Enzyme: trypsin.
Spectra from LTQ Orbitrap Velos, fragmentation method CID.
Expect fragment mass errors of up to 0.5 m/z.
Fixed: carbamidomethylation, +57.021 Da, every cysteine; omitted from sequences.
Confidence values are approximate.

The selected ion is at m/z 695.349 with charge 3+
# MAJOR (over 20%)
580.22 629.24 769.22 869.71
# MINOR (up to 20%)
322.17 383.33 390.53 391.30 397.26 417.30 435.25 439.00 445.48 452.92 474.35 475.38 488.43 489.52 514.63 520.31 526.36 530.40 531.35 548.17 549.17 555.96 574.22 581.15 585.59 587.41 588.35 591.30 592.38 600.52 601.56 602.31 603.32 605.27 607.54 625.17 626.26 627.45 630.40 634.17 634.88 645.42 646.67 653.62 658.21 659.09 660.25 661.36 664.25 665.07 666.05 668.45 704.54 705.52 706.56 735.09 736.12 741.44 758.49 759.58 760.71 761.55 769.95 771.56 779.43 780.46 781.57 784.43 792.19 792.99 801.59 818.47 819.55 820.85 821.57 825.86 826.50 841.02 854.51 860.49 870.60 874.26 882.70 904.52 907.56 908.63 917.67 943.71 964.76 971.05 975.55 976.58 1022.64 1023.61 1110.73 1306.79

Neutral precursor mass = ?
Applying (m/z − 1.00728) × 3 yields 2083.025 Da.

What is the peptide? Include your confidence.
- SAYLLGVNPFDQPGVESYK (very strong, 99%)

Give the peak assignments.
b3+ 322.17, y3+ 397.26, b4+ 435.25, y4+ 526.36, b5+ 548.17, b11-H2O++ 580.22, b6+ 605.27, y11++ 634.17, b7+ 704.54, y14++ 769.22, y7+ 779.43, y15++ 825.86, y8+ 907.56

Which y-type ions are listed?
y3, y4, y7, y8, y11, y14 and y15.

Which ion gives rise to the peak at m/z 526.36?
m/z 526.36, ion y4+, the last 4 residues (ESYK), charge 1+.